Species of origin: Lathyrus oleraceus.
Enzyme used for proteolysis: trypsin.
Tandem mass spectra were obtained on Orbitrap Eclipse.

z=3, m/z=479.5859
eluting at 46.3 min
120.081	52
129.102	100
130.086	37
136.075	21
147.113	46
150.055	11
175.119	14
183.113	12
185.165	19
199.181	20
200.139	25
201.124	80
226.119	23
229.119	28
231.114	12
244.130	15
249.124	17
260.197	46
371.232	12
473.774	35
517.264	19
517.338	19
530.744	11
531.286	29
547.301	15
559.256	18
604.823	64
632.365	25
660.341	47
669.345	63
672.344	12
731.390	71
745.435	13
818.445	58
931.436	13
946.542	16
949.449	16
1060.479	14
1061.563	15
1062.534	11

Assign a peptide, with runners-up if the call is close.
VEFDKWDKEIK [99%]

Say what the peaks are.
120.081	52 Imm-F
129.102	100 y1-H2O
130.086	37 y1-NH3
136.075	21 n/a
147.113	46 y1
150.055	11 n/a
175.119	14 n/a
183.113	12 n/a
185.165	19 n/a
199.181	20 n/a
200.139	25 n/a
201.124	80 a2
226.119	23 n/a
229.119	28 b2
231.114	12 n/a
244.130	15 internal-DK
249.124	17 n/a
260.197	46 y2
371.232	12 y3-H2O
473.774	35 y7++
517.264	19 n/a
517.338	19 y4
530.744	11 n/a
531.286	29 y8++
547.301	15 n/a
559.256	18 internal-WDKE
604.823	64 y9++
632.365	25 y5
660.341	47 y10-H2O++
669.345	63 y10++
672.344	12 n/a
731.390	71 n/a
745.435	13 n/a
818.445	58 y6
931.436	13 n/a
946.542	16 y7
949.449	16 n/a
1060.479	14 n/a
1061.563	15 y8
1062.534	11 n/a

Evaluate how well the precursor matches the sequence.
Using the theoretical m/z of 479.5855, one obtains an error of +0.8 ppm.